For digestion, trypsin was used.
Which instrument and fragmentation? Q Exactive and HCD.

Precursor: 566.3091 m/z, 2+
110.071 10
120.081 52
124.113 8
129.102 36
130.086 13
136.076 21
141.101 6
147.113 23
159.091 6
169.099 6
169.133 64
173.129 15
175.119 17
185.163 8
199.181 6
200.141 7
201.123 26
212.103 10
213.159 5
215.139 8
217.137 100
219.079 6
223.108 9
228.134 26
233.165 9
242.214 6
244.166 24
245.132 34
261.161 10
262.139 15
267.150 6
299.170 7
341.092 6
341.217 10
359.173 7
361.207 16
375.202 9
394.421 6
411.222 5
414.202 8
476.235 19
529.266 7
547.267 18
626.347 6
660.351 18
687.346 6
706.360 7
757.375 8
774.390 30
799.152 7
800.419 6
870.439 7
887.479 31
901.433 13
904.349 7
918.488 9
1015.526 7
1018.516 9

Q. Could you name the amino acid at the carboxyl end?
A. It is lysine (K).

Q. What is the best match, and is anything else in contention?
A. IMINLADVDK [almost certain]

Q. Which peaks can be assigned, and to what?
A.
m/z 217.137: a2
m/z 129.102: y1-H2O
m/z 245.132: b2
m/z 887.479: y8
m/z 774.390: y7
m/z 147.113: y1
m/z 476.235: y4
m/z 547.267: y5
m/z 660.351: y6
m/z 361.207: y3
m/z 262.139: y2
m/z 130.086: y1-NH3
m/z 341.217: internal INL
m/z 1018.516: y9
m/z 757.375: y7-NH3
m/z 359.173: internal MIN
m/z 529.266: y5-H2O
m/z 299.170: internal NLA

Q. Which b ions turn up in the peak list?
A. b2.